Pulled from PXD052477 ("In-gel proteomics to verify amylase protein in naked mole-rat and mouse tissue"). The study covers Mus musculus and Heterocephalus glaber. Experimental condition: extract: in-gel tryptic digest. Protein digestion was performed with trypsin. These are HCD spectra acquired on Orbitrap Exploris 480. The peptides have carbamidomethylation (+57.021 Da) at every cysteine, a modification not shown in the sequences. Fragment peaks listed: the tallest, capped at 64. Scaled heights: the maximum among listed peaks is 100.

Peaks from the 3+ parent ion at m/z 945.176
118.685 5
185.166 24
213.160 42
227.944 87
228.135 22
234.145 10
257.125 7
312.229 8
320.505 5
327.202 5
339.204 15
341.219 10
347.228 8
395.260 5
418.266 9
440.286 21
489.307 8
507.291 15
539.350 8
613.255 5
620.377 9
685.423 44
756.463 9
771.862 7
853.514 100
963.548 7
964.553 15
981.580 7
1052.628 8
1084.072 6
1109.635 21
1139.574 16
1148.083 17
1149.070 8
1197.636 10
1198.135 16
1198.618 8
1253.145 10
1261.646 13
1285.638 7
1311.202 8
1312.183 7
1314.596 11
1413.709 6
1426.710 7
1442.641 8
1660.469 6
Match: VLVQVQEEERESGLQGAQPAPVAAISK, 99%
Mods: none | Molecular formula: C122H205N35O42 | Stretches of unproven order: V1-L2, E7-S12, G13-Q15, P21-V22, S26-K27
Assignments: 234.145 -> y2 +SK | 347.228 -> y3 +I | 418.266 -> y4 +A | 489.307 -> y5 +A | 685.423 -> y7 +PV | 756.463 -> y8 +A | 853.514 -> y9 +P | 981.580 -> y10 +Q | 1052.628 -> y11 +A | 1109.635 -> y12 +G | 1084.072 -> y21^2+ | 1148.083 -> y22^2+ +Q | 1197.636 -> y23^2+ +V | 1261.646 -> y24^2+ +Q | 1311.202 -> y25^2+ +V | 213.160 -> b2 +VL | 312.229 -> b3 +V | 440.286 -> b4 +Q | 539.350 -> b5 +V | 1426.710 -> b12 | 963.548 -> y10-H2O | 964.553 -> y10-NH3 | 1139.574 -> y22-NH3^2+ | 1253.145 -> y24-NH3^2+ | 185.166 -> a2 | 228.135 -> int(VQ) | 257.125 -> int(QGA) | 327.202 -> int(VQV) | 339.204 -> int(APVA) | 341.219 -> int(LVQ) | 507.291 -> int(PAPVAA) | 1198.135 -> y23^2+ iso1